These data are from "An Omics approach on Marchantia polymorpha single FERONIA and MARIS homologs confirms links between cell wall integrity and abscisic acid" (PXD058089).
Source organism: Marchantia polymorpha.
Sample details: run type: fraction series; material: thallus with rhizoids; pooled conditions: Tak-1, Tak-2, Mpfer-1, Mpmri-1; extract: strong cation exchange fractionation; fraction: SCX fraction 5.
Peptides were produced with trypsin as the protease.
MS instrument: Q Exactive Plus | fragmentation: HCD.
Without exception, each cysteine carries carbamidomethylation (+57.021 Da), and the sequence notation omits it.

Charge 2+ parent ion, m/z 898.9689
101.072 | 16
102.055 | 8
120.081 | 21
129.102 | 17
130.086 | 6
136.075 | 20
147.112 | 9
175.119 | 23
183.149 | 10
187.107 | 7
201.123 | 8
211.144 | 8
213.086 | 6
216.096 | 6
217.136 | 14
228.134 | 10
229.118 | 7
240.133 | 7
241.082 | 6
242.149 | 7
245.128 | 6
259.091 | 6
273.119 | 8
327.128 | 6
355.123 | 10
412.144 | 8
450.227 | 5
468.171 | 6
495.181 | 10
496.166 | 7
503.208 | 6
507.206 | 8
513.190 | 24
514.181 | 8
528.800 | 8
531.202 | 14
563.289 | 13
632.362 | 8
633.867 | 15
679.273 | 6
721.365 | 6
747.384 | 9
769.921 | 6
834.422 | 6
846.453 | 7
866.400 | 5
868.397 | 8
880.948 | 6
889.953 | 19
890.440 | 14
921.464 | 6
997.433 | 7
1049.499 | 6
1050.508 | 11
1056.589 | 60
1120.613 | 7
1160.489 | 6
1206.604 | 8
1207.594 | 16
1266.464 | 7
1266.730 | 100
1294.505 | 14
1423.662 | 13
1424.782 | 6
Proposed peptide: EENGTPLPIVDEVEKK, 99%
PTMs: none; Calculated monoisotopic mass: 1795.9204 Da; Error: +1.6 ppm; Explained intensity: 53%; Bonds covered: 8 of 15; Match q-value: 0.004; Protein's organism: Marchantia polymorpha; Order not shown by the fragments: G4-T5, P6-L7, P8-I9, E12-K15
Annotation:
y1: 147.112
y5: 632.362
y6: 747.384
y7: 846.453
y9: 1056.589
y9++: 528.800
y11: 1266.730
y11++: 633.867
y13: 1424.782
y14++: 769.921
b2: 259.091
b5: 531.202
y1-H2O: 129.102
y1-NH3: 130.086
b2-H2O: 241.082
b3-H2O: 355.123
b4-H2O: 412.144
b5-H2O: 513.190
b5-NH3: 514.181
a1: 102.055
a5: 503.208
prec-H2O++: 889.953
int PL-CO: 183.149
int EV-CO: 201.123
int PL: 211.144
int EV: 229.118
int NGT: 273.119